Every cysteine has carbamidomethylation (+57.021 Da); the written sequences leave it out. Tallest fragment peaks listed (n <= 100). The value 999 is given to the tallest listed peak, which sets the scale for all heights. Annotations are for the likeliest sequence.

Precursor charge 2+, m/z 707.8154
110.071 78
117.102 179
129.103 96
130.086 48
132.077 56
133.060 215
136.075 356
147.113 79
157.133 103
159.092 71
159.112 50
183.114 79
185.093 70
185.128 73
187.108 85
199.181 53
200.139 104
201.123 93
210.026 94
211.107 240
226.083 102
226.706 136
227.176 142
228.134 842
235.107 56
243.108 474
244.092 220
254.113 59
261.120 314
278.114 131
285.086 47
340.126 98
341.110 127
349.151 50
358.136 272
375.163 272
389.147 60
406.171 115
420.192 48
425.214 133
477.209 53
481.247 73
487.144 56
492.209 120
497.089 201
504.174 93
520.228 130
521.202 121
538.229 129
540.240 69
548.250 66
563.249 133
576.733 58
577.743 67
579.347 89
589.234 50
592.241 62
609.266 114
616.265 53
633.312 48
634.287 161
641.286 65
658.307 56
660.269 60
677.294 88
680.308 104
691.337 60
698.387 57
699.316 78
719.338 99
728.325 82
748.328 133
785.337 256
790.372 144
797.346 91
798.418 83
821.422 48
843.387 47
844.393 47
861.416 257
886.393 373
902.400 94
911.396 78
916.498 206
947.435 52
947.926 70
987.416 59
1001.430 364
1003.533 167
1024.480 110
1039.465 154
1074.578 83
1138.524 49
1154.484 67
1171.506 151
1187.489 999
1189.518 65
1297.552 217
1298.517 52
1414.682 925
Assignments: {"y3 +SYR": 425.214, "y4 +N[+0.9840]": 540.240, "y5 +T": 641.286, "y6 +S": 728.325, "y7 +G": 785.337, "y8 +T": 886.393, "y9 +D": 1001.430, "y10 +W": 1187.489, "b2 +VQ": 228.134, "y9-H2O^2": 492.209, "y11-H2O": 1297.552, "y11-NH3": 1298.517, "b2-NH3": 211.107, "a2": 200.139, "precursor-NH3^2": 699.316, "immonium Y": 136.075, "immonium W": 159.092}
Shortlist:
#1 VQWDTGSTN[+0.9840]SYR 99%
Modifications: deamidation on N9; Error: +0.1 ppm; Intensity explained: 31%; Backbone bonds with an ion: 8 of 11; Order not fixed by the main ion series: V1-Q2, S10-R12

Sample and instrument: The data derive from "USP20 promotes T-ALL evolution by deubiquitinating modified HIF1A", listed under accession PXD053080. Source species: Homo sapiens. Sample conditions: material: cell lysate immunoprecipitate; genotype: USP20-Flag overexpression; treatment: anti-Flag (USP20-Flag) pull-down. The proteins had been digested by trypsin. Instrument of acquisition: Orbitrap Exploris 480. Fragment peaks have been charge-reduced to 1+ wherever their charge could be determined.